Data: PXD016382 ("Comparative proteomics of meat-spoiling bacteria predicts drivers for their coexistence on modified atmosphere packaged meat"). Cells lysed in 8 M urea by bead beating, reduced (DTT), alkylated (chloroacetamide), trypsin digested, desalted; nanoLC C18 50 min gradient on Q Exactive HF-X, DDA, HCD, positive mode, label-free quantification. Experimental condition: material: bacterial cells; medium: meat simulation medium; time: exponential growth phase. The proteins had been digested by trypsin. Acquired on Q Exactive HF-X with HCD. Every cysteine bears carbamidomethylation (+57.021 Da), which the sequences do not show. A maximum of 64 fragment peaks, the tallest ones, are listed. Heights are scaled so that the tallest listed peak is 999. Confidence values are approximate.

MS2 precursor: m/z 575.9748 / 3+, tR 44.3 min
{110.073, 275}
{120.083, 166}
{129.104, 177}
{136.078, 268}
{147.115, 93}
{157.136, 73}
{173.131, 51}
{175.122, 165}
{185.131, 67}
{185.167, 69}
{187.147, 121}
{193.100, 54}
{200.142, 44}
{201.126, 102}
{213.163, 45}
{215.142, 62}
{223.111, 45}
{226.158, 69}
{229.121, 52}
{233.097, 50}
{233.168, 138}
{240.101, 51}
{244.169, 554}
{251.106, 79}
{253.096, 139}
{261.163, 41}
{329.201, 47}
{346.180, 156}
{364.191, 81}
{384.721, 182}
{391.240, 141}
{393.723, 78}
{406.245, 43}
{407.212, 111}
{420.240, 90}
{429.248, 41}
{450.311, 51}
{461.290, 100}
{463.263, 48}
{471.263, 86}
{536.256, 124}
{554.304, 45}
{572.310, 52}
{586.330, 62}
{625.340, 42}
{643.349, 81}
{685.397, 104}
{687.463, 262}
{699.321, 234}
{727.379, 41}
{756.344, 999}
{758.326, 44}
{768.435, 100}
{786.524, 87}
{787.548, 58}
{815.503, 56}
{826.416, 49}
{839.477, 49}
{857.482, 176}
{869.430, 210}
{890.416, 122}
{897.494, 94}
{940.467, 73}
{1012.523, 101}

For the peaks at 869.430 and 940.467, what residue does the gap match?
Taking the difference yields 71.037, in agreement with alanine (A), residue mass 71.037.

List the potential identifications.
TLKDAGVTAIGYETMR (confidence 0.99)

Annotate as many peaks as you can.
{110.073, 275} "?"
{120.083, 166} "?"
{129.104, 177} "?"
{136.078, 268} "imm Y"
{147.115, 93} "?"
{157.136, 73} "internal AI-28"
{173.131, 51} "internal VT-28"
{175.122, 165} "y1"
{185.131, 67} "internal AI"
{185.167, 69} "?"
{187.147, 121} "a2"
{193.100, 54} "?"
{200.142, 44} "?"
{201.126, 102} "internal VT"
{213.163, 45} "?"
{215.142, 62} "b2"
{223.111, 45} "?"
{226.158, 69} "?"
{229.121, 52} "?"
{233.097, 50} "internal TM"
{233.168, 138} "?"
{240.101, 51} "?"
{244.169, 554} "?"
{251.106, 79} "?"
{253.096, 139} "?"
{261.163, 41} "?"
{329.201, 47} "?"
{346.180, 156} "?"
{364.191, 81} "?"
{384.721, 182} "b8-18(2+)"
{391.240, 141} "?"
{393.723, 78} "b8(2+)"
{406.245, 43} "?"
{407.212, 111} "y3"
{420.240, 90} "b9-18(2+)"
{429.248, 41} "b9(2+)"
{450.311, 51} "?"
{461.290, 100} "?"
{463.263, 48} "?"
{471.263, 86} "?"
{536.256, 124} "y4"
{554.304, 45} "?"
{572.310, 52} "?"
{586.330, 62} "b6"
{625.340, 42} "?"
{643.349, 81} "?"
{685.397, 104} "b7"
{687.463, 262} "?"
{699.321, 234} "y5"
{727.379, 41} "?"
{756.344, 999} "y6"
{758.326, 44} "?"
{768.435, 100} "b8-18"
{786.524, 87} "?"
{787.548, 58} "?"
{815.503, 56} "?"
{826.416, 49} "?"
{839.477, 49} "b9-18"
{857.482, 176} "b9"
{869.430, 210} "y7"
{890.416, 122} "?"
{897.494, 94} "?"
{940.467, 73} "y8"
{1012.523, 101} "?"